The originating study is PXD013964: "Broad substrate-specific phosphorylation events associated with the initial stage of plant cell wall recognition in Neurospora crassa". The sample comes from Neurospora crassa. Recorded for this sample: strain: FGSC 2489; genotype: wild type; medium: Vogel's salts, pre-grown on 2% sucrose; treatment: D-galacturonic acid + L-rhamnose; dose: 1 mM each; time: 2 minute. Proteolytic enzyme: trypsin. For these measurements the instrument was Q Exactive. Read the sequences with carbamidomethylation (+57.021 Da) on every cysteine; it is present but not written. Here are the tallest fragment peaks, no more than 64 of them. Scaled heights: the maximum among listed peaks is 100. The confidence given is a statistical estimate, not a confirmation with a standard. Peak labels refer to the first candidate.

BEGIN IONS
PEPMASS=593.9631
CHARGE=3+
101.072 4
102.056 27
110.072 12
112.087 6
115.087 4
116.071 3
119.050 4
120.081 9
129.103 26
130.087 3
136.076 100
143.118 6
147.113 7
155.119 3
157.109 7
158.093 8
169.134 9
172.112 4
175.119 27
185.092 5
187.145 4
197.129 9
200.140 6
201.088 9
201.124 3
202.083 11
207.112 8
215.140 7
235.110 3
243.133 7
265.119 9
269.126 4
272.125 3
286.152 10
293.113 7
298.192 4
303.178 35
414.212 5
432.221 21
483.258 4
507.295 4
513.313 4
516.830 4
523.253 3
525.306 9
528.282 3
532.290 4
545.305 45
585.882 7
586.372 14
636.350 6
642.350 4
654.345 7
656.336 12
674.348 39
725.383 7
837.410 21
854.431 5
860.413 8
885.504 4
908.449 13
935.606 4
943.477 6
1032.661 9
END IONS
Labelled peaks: 101.072 -> imm. Q, 102.056 -> a1, 112.087 -> imm. R-NH3, 136.076 -> imm. Y, 157.109 -> y1-H2O, 158.093 -> y1-NH3, 175.119 -> y1, 200.140 -> int AK, 201.088 -> int EA, 207.112 -> int AY-CO, 215.140 -> int LE-CO, 235.110 -> int AY, 243.133 -> int LE, 265.119 -> int YE-CO, 272.125 -> int AEA, 286.152 -> y2-NH3, 293.113 -> int YE, 303.178 -> y2, 414.212 -> y3-H2O, 432.221 -> y3, 525.306 -> b5-H2O, 528.282 -> y4-NH3, 545.305 -> y4, 654.345 -> b6-H2O, 656.336 -> y5-H2O, 674.348 -> y5, 725.383 -> b7-H2O, 837.410 -> y6, 854.431 -> b8-H2O, 908.449 -> y7, 943.477 -> b9
Best hit: ETAKLEAEAYELEQR (almost certain, 99%)
Theoretical neutral mass: 1778.8687 Da | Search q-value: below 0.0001 | Protein: ATP synthase subunit 4, mitochondrial (atp-3, Q7SE71) | Protein's organism: Neurospora crassa | Stretches of unproven order: E1-E8